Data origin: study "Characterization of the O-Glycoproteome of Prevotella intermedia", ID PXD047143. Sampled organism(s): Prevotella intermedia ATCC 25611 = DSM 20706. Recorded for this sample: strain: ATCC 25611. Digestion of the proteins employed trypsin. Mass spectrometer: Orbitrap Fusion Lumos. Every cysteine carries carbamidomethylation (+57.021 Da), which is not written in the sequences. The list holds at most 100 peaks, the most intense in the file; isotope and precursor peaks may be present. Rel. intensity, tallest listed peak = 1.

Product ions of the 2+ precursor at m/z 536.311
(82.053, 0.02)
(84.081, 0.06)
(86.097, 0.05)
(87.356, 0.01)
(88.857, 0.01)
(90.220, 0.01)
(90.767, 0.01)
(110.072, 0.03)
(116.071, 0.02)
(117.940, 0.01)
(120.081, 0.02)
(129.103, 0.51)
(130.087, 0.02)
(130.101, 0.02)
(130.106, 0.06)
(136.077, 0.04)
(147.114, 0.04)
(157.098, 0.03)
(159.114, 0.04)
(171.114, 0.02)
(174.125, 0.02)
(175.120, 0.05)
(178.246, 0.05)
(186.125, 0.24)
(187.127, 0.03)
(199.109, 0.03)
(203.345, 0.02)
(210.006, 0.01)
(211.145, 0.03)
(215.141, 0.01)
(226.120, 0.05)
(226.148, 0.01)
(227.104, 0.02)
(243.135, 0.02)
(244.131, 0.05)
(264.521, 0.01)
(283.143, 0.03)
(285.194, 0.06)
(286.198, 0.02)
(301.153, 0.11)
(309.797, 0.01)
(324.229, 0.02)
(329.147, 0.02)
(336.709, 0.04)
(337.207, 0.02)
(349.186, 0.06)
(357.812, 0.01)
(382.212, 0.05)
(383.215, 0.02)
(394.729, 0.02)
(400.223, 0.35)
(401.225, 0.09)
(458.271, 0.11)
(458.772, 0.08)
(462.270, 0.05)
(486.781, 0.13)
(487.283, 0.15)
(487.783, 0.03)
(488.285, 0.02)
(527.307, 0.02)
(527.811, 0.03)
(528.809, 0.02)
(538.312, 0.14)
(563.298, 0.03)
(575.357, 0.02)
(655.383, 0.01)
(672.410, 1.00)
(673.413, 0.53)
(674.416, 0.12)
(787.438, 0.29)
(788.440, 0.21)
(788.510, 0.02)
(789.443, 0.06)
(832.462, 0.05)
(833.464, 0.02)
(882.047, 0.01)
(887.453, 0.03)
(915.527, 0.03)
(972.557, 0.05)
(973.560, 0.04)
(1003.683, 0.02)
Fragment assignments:
84.081 → imm. K-NH3
86.097 → imm. L/I
129.103 → a2
130.106 → a2 isotope
157.098 → b2
175.120 → y1
186.125 → int. GK
187.127 → int. GK isotope
211.145 → int. PL
244.131 → int. KD
285.194 → b3
286.198 → b3 isotope
301.153 → int. GKD
324.229 → int. PLL
336.709 → y6++
337.207 → y6++ isotope
349.186 → y3
382.212 → b4-H2O
383.215 → b4-H2O isotope
400.223 → b4
401.225 → b4 isotope
458.271 → y8++
458.772 → y8++ isotope
462.270 → y4
486.781 → y9++
487.283 → y9++ isotope
487.783 → y9++ 2nd isotope
488.285 → y9++ 3rd isotope
527.307 → p-H2O++
575.357 → y5
655.383 → y6-NH3
672.410 → y6
673.413 → y6 isotope
674.416 → y6 2nd isotope
787.438 → y7
788.440 → y7 isotope
789.443 → y7 2nd isotope
915.527 → y8
972.557 → y9
973.560 → y9 isotope
Rank 1: VGKDPLLSSR
Conf.: 0.99
Modified residues: none | Matched intensity: 82% | Backbone bonds with an ion: 8 of 9 | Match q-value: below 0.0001 | Order not fixed by the main ion series: none